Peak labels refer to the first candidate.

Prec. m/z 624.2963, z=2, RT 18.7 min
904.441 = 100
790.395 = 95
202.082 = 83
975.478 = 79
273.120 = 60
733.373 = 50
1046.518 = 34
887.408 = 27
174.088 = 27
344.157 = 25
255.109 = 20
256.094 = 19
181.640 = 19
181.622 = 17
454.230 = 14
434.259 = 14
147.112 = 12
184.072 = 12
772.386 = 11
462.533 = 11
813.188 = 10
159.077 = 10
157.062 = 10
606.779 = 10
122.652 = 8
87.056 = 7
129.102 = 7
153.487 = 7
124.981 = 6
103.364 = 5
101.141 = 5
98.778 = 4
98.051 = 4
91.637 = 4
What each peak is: {"147.112": "y1", "434.259": "y4", "733.373": "y7", "790.395": "y8", "904.441": "y9", "975.478": "y10", "1046.518": "y11", "202.082": "b2", "273.120": "b3", "344.157": "b4", "129.102": "y1-H2O", "772.386": "y8-H2O", "887.408": "y9-NH3", "184.072": "b2-H2O", "255.109": "b3-H2O", "256.094": "b3-NH3", "87.056": "a1", "174.088": "a2", "159.077": "SA internal"}
Sequences that fit:
- NSAANGPSDSLSK - 99%
Molecular formula: C49H82N16O22
Calculated monoisotopic mass: 1246.5790 Da
Mass error: -0.7 ppm
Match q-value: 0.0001
Observed mass: 1246.578 Da
Cleavage: one end was not made by the enzyme
Stretches of unproven order: N1-S2, P7-D9, S10-S12

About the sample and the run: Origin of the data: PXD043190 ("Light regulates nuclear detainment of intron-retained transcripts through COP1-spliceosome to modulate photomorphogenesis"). Source organism: Arabidopsis thaliana. Conditions of this sample: genotype: DCS1 overexpression (YFP tag); treatment: immunoprecipitation bait DCS1 (YFP tag). The protease here was trypsin. The mass spectrometer used was Orbitrap Fusion, with HCD as the fragmentation method.